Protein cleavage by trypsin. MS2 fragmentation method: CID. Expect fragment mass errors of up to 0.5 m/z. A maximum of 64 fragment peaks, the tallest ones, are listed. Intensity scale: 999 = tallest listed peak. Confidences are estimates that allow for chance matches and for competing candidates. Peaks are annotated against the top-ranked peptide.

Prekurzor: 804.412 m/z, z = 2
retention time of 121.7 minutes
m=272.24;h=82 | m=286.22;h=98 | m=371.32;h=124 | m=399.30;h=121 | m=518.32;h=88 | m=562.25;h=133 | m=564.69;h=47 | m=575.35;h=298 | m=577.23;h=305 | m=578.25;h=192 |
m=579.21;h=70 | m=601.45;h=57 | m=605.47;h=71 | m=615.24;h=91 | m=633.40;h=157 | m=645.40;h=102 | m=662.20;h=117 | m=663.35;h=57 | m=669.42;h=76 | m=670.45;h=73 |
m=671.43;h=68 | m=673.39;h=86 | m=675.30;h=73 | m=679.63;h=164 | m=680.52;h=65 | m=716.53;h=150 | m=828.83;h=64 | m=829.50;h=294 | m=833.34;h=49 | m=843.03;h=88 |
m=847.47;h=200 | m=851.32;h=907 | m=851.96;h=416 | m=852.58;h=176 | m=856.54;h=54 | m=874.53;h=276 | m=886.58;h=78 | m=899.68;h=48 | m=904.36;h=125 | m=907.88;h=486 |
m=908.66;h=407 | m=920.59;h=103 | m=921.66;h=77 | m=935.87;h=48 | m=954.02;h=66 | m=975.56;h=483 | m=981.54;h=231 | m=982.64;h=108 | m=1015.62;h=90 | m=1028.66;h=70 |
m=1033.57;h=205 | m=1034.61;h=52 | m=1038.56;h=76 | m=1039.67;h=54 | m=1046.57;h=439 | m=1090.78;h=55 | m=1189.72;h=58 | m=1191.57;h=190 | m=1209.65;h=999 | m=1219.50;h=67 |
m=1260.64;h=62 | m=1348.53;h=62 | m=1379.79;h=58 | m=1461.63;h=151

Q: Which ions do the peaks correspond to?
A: 1209.65 [y11] | 975.56 [y9] | 1046.57 [y10] | 575.35 [y5] | 829.50 [b8-H2O] | 874.53 [y8] | 1033.57 [b10] | 847.47 [b8] | 1191.57 [y11-H2O or a12] | 633.40 [b6] | 1461.63 [b14] | 562.25 [b5] | 371.32 [a4 or y3-H2O] | 399.30 [b4] | 662.20 [y12++] | 286.22 [b3] | 615.24 [b6-H2O] | 1015.62 [b10-H2O] | 518.32 [y4] | 886.58 [b9-H2O] | 1028.66 [y10-H2O] | 1219.50 [b12] | 1348.53 [b13] | 1379.79 [y13] | 1090.78 [b11] | 856.54 [y8-H2O] | 1034.61 [b10 isotope]

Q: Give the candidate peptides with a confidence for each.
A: DLGIYATIGEGEELK (confidence 0.99)

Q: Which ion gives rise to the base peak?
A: m/z 1209.65 = y11; the last 11 residues (YATIGEGEELK), charge 1+.

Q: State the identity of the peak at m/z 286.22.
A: Assignment for m/z 286.22: b3, i.e. the first 3 residues (DLG), charge 1+.

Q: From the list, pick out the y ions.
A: y4, y5, y8, y9, y10, y11, y12 and y13.

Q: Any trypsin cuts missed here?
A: None were missed.